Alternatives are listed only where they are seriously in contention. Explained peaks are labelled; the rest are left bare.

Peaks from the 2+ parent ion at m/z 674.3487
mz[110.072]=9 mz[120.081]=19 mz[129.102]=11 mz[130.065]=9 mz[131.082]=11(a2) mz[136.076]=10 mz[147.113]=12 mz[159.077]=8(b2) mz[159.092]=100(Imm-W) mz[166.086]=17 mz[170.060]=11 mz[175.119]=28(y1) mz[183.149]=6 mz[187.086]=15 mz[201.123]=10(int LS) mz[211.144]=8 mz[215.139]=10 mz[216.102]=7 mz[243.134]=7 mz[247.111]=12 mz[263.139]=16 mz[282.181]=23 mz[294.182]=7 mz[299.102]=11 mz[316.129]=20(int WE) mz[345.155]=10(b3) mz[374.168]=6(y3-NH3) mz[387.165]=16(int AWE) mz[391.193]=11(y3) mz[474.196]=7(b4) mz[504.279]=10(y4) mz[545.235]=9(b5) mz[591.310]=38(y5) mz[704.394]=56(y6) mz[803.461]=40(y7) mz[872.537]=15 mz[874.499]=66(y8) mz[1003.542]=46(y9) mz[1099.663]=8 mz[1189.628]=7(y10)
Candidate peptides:
1. SAWEAVLSLSER (near certain, 99%)
PTMs: none
Molecular formula: C59H94N16O20
Error: -0.1 ppm
Explained intensity: 67%
Bonds covered: 9 of 11
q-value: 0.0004
Organism: Spodoptera frugiperda
Measured neutral mass: 1346.683 Da

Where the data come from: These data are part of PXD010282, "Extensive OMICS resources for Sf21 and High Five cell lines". Species in the dataset: Spodoptera frugiperda and Trichoplusia ni. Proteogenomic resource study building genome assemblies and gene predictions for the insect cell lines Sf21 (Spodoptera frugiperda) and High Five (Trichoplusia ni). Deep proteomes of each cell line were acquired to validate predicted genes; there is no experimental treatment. Recorded for this sample: strain: Sf21; material: cells; extract: tryptic peptides, high pH reversed-phase prefractionated; method: MaxQuant Andromeda peak list, HCD FTMS. The peptides come from proteins digested with trypsin. Note that fragments of known charge are reported as if singly charged.